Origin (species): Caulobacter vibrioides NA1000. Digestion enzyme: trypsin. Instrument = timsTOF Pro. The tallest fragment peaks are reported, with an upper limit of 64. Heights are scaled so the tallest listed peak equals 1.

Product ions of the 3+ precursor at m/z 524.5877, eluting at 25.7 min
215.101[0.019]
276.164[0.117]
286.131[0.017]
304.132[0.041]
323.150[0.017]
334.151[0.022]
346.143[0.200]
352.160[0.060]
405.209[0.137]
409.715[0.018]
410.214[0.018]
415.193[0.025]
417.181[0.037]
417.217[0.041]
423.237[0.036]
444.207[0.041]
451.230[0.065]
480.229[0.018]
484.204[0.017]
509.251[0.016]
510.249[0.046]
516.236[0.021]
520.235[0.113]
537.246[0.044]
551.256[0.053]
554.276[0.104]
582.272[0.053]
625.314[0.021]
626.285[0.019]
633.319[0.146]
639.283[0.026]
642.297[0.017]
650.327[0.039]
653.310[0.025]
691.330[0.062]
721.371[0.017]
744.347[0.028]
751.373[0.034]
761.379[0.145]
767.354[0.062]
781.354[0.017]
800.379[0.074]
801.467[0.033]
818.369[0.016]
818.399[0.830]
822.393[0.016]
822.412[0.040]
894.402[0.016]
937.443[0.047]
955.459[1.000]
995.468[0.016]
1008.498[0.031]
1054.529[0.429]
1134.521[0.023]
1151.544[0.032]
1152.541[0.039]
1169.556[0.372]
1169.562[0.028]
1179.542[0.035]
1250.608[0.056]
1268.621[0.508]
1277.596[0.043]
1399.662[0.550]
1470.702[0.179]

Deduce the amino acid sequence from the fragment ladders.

Precursor at m/z 524.5877 and 3+, hence neutral mass 1570.741 Da.

y series, read from the C-terminus, beginning at water plus a proton (19.018):
y2 276.164: +257.146 = a gap that fits E + K, or R + T (order open)
y3 405.209: +129.045 = E
y4 520.235: +115.026 = D
y5 633.319: +113.084 = L/I
y6 761.379: +128.060 = Q
y7 818.399: +57.020 = G
y8 955.459: +137.060 = H
y9 1054.529: +99.070 = V
y10 1169.556: +115.027 = D
y11 1268.621: +99.065 = V
y12 1399.662: +131.041 = M
y13 1470.702: +71.040 = A
Going from the last y ion to the whole peptide (MH+): 101.05 = T

Sequence with mass gaps: TAMVDVHGQLDE{257.146}. L = Leu or Ile.

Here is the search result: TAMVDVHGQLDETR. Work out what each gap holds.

Gap 257.146 -> TR (257.149)
The peptide's calculated mass is 1570.741 Da.

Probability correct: 99%
Peak identities: 276.164 y2; 405.209 y3; 520.235 y4; 633.319 y5; 761.379 y6; 818.399 y7; 955.459 y8; 1054.529 y9; 1169.556 y10; 1268.621 y11; 1399.662 y12; 1470.702 y13; 304.132 b3; 744.347 y6-17; 937.443 y8-18; 1151.544 y10-18; 1250.608 y11-18; 691.330 y12-18^2+; 215.101 internal-VD; 346.143 internal-MVD; 352.160 internal-DVH; 417.181 internal-AMVD; 451.230 internal-VDVH; 1152.541 y10-18 isotope